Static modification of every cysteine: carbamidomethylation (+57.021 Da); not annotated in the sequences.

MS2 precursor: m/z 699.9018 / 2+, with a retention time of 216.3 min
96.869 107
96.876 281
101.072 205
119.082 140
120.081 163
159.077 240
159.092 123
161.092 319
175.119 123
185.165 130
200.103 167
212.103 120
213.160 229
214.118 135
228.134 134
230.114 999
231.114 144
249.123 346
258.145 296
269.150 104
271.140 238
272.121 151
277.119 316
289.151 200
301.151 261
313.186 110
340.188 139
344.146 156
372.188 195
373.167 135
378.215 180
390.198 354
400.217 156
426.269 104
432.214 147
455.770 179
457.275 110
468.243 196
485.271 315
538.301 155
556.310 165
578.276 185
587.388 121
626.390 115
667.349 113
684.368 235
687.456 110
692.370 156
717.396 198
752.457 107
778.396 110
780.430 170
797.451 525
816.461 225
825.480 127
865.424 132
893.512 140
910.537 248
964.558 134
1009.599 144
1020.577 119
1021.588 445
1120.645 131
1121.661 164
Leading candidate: SAVNLAQILVTQAA (confidence 0.99)
PTMs: none
Elemental formula: C61H107N17O20
Calculated mass: 1397.7878 Da
Precursor error: +0.9 ppm
Share of listed intensity explained: 42%
Backbone bonds with an ion: 11 of 13
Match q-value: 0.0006
Measured neutral mass: 1397.789 Da
Assigned peaks: 101.072 -> immonium Q | 159.077 -> b2 | 161.092 -> y2 | 258.145 -> b3 | 271.140 -> y3-H2O | 272.121 -> y3-NH3 | 289.151 -> y3 | 301.151 -> internal TQA | 313.186 -> internal LAQ | 372.188 -> b4 | 390.198 -> y4 | 400.217 -> internal VTQA | 426.269 -> internal LAQI | 457.275 -> a5 | 468.243 -> b5-NH3 | 485.271 -> b5 | 538.301 -> b6-H2O | 556.310 -> b6 | 684.368 -> b7 | 780.430 -> b8-NH3 | 797.451 -> b8 | 825.480 -> y8-H2O | 893.512 -> b9-NH3 | 910.537 -> b9 | 1009.599 -> b10

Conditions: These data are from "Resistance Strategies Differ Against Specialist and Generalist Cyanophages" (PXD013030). Recorded for this sample: organism: Synechococcus; treatment: cyanophage infection. Cleaved with trypsin. Tandem mass spectra were obtained on Q Exactive by means of HCD fragmentation.